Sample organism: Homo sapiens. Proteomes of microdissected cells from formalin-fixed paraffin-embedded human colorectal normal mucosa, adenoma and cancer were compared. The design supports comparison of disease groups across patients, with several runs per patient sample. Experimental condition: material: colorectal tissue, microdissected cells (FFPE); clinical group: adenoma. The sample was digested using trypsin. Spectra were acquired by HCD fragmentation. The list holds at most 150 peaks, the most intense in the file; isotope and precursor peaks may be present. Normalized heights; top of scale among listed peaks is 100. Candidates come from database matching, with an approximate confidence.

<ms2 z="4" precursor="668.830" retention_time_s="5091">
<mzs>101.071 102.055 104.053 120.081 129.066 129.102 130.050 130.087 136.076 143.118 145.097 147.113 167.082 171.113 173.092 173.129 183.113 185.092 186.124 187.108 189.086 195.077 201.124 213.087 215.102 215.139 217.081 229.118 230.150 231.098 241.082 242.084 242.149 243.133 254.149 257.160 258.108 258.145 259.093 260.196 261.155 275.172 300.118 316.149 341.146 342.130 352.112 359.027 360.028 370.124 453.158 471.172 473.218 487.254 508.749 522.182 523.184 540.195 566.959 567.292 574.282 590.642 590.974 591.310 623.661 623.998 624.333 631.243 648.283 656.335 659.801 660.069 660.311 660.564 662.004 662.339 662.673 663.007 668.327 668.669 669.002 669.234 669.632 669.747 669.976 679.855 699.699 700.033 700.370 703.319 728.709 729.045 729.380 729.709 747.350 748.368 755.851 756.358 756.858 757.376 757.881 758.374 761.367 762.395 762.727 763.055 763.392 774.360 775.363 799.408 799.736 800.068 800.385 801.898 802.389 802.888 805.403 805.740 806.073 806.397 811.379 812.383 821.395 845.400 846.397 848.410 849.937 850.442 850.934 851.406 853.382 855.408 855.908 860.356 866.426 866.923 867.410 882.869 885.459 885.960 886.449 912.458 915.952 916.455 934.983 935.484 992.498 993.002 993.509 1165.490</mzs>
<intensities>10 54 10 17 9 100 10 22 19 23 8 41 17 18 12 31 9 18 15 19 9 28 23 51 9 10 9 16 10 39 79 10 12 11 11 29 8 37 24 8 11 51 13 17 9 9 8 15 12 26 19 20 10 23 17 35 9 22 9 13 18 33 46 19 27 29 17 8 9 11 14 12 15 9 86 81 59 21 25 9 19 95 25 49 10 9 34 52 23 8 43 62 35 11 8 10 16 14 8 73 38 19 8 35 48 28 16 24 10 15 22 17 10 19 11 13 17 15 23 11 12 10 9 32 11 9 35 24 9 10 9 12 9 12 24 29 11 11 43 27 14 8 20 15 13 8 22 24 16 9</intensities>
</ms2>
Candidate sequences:
- EEETSIDVAGKPNEVTKAAESPDQK, 0.99
PTMs: none
Calculated mass: 2671.2824 Da
Explained intensity: 67%
Protein match: Monocarboxylate transporter 1 (SLC16A1, P53985)
Organism: Homo sapiens
Measured neutral mass: 2671.291 Da
Peaks accounted for: immonium Q = 101.071, a1+ = 102.055, internal AG = 129.066, y1-H2O+ = 129.102, y1-NH3+ = 130.087, internal VA-CO = 143.118, y1+ = 147.113, internal SP-H2O = 167.082, internal VA = 171.113, internal SI-CO = 173.129, internal SI-H2O = 183.113, internal SP = 185.092, internal GK = 186.124, internal DV-CO = 187.108, internal TS = 189.086, internal SI = 201.124, internal PD = 213.087, internal DV = 215.102, internal ES = 217.081, internal ID = 229.118, internal TK = 230.150, a2+ = 231.098, b2-H2O+ = 241.082, b2-H2O+ 13C = 242.084, y2-H2O+ = 257.160, y2-NH3+ = 258.145, b2+ = 259.093, y2+ = 275.172, internal SPD = 300.118, internal SID = 316.149, internal PNE = 341.146, b3-H2O+ = 370.124, b4-H2O+ = 471.172, y4+ = 487.254, y16+++ = 566.959, y16+++ 13C = 567.292, y5+ = 574.282, y17+++ = 590.642, y17+++ 13C = 590.974, y17+++ 13C2 = 591.310, y18+++ = 623.661, y18+++ 13C = 623.998, y18+++ 13C2 = 624.333, y19+++ = 662.004, y19+++ 13C = 662.339, y19+++ 13C2 = 662.673, y19+++ 13C3 = 663.007, y20+++ = 699.699, y20+++ 13C = 700.033, y20+++ 13C2 = 700.370, y6+ = 703.319, y21+++ = 728.709, y21+++ 13C = 729.045, y21+++ 13C2 = 729.380, y21+++ 13C3 = 729.709, y14-H2O++ = 748.368, y14++ = 757.376, y14++ 13C = 757.881, y22+++ = 762.395, y22+++ 13C = 762.727, y22+++ 13C2 = 763.055, y22+++ 13C3 = 763.392, y7+ = 774.360, y7+ 13C = 775.363, y23+++ = 805.403, y23+++ 13C = 805.740, y23+++ 13C2 = 806.073, y8+ = 845.400, y8+ 13C = 846.397, y24+++ = 848.410, y16++ = 849.937, y16++ 13C = 850.442, y17++ = 885.459, y17++ 13C = 885.960, y18++ = 934.983, y18++ 13C = 935.484, y19++ = 992.498, y19++ 13C = 993.002, y19++ 13C2 = 993.509